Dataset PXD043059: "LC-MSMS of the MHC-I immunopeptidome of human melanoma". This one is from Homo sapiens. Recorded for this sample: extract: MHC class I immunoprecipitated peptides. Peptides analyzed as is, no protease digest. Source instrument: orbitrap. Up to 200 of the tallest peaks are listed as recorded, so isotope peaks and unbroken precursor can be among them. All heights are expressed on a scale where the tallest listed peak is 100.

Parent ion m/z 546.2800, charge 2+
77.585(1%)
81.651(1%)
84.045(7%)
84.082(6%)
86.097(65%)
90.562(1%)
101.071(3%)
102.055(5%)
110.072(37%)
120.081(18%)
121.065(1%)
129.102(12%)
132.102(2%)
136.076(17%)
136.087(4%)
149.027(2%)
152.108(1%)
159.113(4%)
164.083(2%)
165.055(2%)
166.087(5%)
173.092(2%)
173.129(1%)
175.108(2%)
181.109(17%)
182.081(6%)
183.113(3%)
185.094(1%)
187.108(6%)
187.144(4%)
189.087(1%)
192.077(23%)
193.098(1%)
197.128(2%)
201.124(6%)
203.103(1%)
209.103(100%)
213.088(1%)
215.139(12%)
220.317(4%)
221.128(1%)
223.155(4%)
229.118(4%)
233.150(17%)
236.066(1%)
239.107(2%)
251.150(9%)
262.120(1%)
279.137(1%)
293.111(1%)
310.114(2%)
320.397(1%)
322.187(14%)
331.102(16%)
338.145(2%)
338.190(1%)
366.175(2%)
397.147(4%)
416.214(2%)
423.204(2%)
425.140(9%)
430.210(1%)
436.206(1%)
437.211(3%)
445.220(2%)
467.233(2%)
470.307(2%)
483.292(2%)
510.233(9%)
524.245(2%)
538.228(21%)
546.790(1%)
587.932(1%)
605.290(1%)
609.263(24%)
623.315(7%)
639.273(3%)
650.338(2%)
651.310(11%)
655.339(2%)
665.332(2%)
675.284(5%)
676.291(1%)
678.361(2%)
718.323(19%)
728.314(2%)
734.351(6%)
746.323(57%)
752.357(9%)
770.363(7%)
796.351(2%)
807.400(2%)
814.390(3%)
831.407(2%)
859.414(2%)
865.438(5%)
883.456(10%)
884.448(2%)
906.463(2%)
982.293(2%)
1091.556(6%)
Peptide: AHIDGDHLTL [99%]
PTMs: none | Elemental formula: C47H74N14O16 | Precursor error: +4.3 ppm | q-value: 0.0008 | Organism: Homo sapiens | Measured neutral mass: 1090.545 Da | Residues whose order the peaks leave open: A1-H2, G5-D6
Identified fragments:
L/I immonium: 86.097
H immonium: 110.072
y1: 132.102
a2: 181.109
int(ID-CO): 201.124
b2: 209.103
y2-H2O: 215.139
int(HI-CO): 223.155
int(ID): 229.118
y2: 233.150
int(HI): 251.150
int(GDH): 310.114
b3: 322.187
int(HID): 366.175
int(DGDH): 425.140
b8 2+: 430.210
b4: 437.211
y4: 483.292
b6: 609.263
y6: 655.339
a7: 718.323
b7-H2O: 728.314
b7: 746.323
y7-H2O: 752.357
y7: 770.363
a8: 831.407
b8: 859.414
y8-H2O: 865.438
y8: 883.456
precursor: 1091.556